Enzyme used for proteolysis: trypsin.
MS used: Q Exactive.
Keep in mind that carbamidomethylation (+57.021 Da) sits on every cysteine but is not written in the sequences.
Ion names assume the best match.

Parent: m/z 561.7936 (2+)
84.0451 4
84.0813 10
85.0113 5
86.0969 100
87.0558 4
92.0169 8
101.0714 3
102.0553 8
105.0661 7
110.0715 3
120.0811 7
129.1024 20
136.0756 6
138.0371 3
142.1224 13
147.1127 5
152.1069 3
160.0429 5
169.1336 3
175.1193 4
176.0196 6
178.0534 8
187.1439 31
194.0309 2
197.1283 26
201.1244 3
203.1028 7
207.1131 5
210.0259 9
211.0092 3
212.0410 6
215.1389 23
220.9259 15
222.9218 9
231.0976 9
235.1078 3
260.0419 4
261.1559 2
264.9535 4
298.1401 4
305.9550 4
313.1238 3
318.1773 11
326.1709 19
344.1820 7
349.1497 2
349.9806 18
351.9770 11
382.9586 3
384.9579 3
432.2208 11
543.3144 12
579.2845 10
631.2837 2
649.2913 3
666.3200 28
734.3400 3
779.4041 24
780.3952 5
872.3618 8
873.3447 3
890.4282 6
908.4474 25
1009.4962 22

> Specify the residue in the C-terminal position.
K = lysine.

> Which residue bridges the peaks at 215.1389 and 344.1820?
Subtraction gives 129.0431, which matches the residue mass of glutamate (E) (129.0426).

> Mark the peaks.
86.0969 → imm. L/I
187.1439 → a2
666.3200 → y6
197.1283 → b2-H2O
908.4474 → y8
779.4041 → y7
215.1389 → b2
1009.4962 → y9
129.1024 → y1-H2O
326.1709 → b3-H2O
318.1773 → y3
432.2208 → y4
579.2845 → y5
84.0813 → imm. K-NH3
231.0976 → int. TE
102.0553 → imm. E
203.1028 → int. TE-CO
344.1820 → b3
120.0811 → imm. F
147.1127 → y1
207.1131 → int. SF-CO
84.0451 → imm. E-H2O
87.0558 → imm. N
201.1244 → int. IS
235.1078 → int. SF
649.2913 → y6-NH3
261.1559 → y2
349.1497 → int. SFN

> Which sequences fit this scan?
ITEISFNGNK
How sure: near certain
Other possibilities: none close

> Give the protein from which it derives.
Translocase of chloroplast 34, chloroplastic (TOC34, Q38906), residues 239 to 248 (shared; other genes: 3).